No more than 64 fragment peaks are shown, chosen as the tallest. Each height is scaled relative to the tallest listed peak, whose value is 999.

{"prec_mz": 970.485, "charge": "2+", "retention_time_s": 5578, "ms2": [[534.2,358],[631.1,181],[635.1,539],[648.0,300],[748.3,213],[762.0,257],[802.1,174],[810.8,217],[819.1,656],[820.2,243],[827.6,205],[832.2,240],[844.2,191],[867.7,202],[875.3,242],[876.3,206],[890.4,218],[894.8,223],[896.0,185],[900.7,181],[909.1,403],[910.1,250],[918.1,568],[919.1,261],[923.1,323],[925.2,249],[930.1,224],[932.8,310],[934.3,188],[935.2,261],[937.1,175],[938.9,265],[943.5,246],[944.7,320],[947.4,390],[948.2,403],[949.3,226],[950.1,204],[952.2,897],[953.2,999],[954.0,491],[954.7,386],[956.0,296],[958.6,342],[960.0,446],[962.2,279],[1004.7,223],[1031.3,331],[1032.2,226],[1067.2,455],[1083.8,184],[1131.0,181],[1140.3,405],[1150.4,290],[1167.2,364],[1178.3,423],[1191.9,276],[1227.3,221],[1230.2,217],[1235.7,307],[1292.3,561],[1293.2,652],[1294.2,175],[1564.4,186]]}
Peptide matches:
* DGFTNINFLVDDVLETK (confidence 0.90)
Modifications: none | Molecular formula: C87H134N20O30 | Calculated monoisotopic mass: 1938.9575 Da | Share of listed intensity explained: 26% | Bonds covered: 6 of 16
Ions assigned: 819.1 is y7; 918.1 is y8; 1031.3 is y9; 1178.3 is y10; 1292.3 is y11; 810.8 is y14^2; 648.0 is b6; 762.0 is b7; 909.1 is b8; 802.1 is y7-NH3; 875.3 is y15-H2O^2; 631.1 is b6-NH3; 820.2 is y7 M+1; 910.1 is b8 M+1; 919.1 is y8 M+1; 1032.2 is y9 M+1

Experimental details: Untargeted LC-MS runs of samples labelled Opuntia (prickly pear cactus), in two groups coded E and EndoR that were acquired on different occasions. Digestion protease: trypsin. For these spectra the fragmentation method was CID. Fragments were measured at unit resolution, so match them within 0.5 m/z.